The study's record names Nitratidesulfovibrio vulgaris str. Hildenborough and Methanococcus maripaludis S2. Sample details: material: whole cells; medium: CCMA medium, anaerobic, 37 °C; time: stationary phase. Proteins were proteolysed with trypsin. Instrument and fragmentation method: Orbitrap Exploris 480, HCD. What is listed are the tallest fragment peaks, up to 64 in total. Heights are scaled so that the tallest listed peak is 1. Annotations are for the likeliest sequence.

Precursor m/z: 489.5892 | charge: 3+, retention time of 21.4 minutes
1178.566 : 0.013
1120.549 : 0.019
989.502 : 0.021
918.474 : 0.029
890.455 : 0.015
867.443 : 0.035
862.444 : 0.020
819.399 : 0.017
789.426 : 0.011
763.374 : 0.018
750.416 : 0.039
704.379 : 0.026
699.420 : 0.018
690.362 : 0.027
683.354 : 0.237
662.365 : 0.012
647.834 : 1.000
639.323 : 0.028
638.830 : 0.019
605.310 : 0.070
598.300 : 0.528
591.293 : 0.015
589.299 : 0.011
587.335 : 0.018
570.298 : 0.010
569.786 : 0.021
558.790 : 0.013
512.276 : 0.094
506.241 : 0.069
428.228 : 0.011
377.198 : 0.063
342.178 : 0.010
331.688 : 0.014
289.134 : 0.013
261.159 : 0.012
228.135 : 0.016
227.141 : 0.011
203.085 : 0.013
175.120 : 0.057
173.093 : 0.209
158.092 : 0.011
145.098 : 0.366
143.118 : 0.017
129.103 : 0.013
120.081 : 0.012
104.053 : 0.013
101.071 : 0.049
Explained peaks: 104.053 = imm M | 145.098 = a(2) | 158.092 = y(1)-NH3 | 173.093 = b(2) | 175.120 = y(1) | 203.085 = AM internal | 228.135 = AVG internal | 289.134 = y(2)-NH3 | 377.198 = y(3) | 428.228 = VGDR internal | 506.241 = y(4) | 512.276 = y(8)++ | 569.786 = y(9)++ | 589.299 = y(10)-H2O++ | 598.300 = y(10)++ | 605.310 = y(5) | 638.830 = y(11)-H2O++ | 639.323 = y(11)-NH3++ | 647.834 = y(11)++ | 683.354 = y(12)++ | 704.379 = y(6) | 763.374 = b(7) | 862.444 = b(8) | 867.443 = y(7) | 1178.566 = y(10)-NH3
Plausible peptides:
  TAVGDRYVVEAMR (prob. 0.99)
Modified residues: none; Molecular formula: C62H103N19O20S; Monoisotopic mass: 1465.7347 Da; Mass error: +7.5 ppm; Bonds covered: 11 of 12; Protein's organism: Nitratidesulfovibrio vulgaris